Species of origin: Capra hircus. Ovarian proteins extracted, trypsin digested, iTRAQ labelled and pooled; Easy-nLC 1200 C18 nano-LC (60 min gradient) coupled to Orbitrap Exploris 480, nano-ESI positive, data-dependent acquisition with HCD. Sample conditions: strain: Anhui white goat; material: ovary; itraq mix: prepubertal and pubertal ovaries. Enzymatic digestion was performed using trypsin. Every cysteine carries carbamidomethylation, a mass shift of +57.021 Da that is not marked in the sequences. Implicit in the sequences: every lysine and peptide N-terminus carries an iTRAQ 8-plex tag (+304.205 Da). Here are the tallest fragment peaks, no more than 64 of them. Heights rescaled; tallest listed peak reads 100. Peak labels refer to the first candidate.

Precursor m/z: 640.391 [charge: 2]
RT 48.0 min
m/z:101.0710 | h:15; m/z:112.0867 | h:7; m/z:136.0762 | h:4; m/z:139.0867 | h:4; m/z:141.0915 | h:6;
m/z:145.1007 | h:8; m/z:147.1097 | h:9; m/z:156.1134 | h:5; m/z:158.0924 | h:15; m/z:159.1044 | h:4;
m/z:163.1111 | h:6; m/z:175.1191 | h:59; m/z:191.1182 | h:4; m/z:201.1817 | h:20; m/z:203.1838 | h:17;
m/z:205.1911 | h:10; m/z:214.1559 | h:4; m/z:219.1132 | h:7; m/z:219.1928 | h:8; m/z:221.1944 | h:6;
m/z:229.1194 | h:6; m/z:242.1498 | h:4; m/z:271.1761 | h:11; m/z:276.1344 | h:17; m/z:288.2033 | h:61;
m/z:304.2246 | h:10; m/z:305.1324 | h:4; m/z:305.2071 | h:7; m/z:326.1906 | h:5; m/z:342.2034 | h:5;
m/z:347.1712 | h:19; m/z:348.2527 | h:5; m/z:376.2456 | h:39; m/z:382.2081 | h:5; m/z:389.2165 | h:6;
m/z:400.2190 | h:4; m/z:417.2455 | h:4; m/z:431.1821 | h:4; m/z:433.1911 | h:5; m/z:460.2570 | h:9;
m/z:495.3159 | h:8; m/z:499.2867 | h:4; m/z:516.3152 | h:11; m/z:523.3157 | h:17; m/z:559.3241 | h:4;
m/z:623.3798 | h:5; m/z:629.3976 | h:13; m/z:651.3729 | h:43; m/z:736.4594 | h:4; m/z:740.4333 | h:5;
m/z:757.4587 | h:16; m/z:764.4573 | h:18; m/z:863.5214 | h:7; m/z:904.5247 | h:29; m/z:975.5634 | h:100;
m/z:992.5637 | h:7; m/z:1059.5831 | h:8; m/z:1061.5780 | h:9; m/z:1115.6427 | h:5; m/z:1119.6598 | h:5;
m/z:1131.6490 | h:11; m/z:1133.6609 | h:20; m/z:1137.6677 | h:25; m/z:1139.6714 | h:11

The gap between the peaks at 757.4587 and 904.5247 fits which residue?
The distance between the peaks is 147.0660, which fits the residue mass of phenylalanine (F), 147.0684.

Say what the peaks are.
immonium Q = 101.07, immonium R-NH3 = 112.09, y1-NH3 = 158.09, y1 = 175.12, internal-QI-CO = 214.16, internal-VE = 229.12, internal-QI = 242.15, y2-NH3 = 271.18, internal-FQ = 276.13, y2 = 288.20, internal-IVE = 342.20, a1 = 348.25, b1 = 376.25, internal-FQI = 389.22, y3-NH3 = 400.22, y3 = 417.25, a2 = 495.32, y4-NH3 = 499.29, y4 = 516.32, b2 = 523.32, a3 = 623.38, y5 = 629.40, b3 = 651.37, y6-NH3 = 740.43, y6 = 757.46, b4 = 764.46, b5 = 863.52, y7 = 904.52, b6-NH3 = 975.56, b6 = 992.56

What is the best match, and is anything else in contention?
AFQIVELR 90%

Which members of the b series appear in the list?
b1, b2, b3, b4, b5 and b6.

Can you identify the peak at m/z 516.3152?
m/z 516.3152: y4, the last 4 residues (VELR), charge 1+.

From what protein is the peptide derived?
Sad1 and UNC84 domain containing 1 (SUN1, A0A452EGA6), residues 858 to 865.

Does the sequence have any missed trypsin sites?
Missed sites: 0.